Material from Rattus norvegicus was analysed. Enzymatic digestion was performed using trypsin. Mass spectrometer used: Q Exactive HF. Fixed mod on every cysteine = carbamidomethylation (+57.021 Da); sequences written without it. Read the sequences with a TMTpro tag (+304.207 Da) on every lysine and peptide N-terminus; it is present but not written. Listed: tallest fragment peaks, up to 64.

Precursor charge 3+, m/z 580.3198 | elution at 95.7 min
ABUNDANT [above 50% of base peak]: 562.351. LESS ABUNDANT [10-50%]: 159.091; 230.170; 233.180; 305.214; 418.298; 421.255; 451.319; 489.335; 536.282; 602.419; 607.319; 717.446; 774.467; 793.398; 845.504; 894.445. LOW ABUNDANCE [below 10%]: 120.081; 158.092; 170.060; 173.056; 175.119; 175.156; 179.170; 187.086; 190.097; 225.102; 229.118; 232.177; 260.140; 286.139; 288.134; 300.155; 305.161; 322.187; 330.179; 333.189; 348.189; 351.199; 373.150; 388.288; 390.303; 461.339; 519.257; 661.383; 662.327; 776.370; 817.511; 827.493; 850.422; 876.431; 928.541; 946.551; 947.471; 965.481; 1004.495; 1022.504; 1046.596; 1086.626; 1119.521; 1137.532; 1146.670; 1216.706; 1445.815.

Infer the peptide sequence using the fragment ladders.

With a charge of 3+, the precursor at m/z 580.3198 amounts to 1737.938 Da as a neutral molecule.

The y series is read from the C-terminus and starts from water plus a proton (19.018):
y1 175.119: +156.101 = R
y2 322.187: +147.068 = F
y3 421.255: +99.068 = V
y4 536.282: +115.027 = D
y5 607.319: +71.037 = A
y6 793.398: +186.079 = W
y7 894.445: +101.047 = T
y8 965.481: +71.036 = A
y9 1022.504: +57.023 = G
y10 1137.532: +115.028 = D
Spacing between the final y ion and MH+: 601.41 = a stretch that the mass alone does not identify

b series, N-terminal end first, starting from the mass of a proton (1.007):
b1 418.298: +417.291 = L/I with the terminal +304.21
b2 489.335: +71.037 = A
b3 602.419: +113.084 = L/I
b4 717.446: +115.027 = D
b5 774.467: +57.021 = G
b6 845.504: +71.037 = A
b7 946.551: +101.047 = T

With a calculated mass of 1737.937 Da, LALDGATWADVFR is the matched peptide. Caveat: nothing in these steps tells L from I.

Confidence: 0.99
Assigned peaks:
mz,ion
607.319,y5
489.335,b2
793.398,y6
774.467,b5
159.091,immonium W
418.298,b1
894.445,y7
717.446,b4
421.255,y3
602.419,b3
536.282,y4
305.214,tag ion
845.504,b6
175.119,y1
928.541,b7-18
120.081,immonium F
946.551,b7
260.140,internal TW-28
305.161,y2-17
776.370,y6-17
817.511,a6
1004.495,y9-18
1119.521,y10-18
390.303,a1
1022.504,y9
229.118,internal LD
322.187,y2
288.134,internal TW
1137.532,y10
286.139,internal LDG
300.155,internal ALD
373.150,internal WAD
173.056,internal DG
158.092,y1-17
965.481,y8
827.493,b6-18
461.339,a2
876.431,y7-18
519.257,y4-17
947.471,y8-18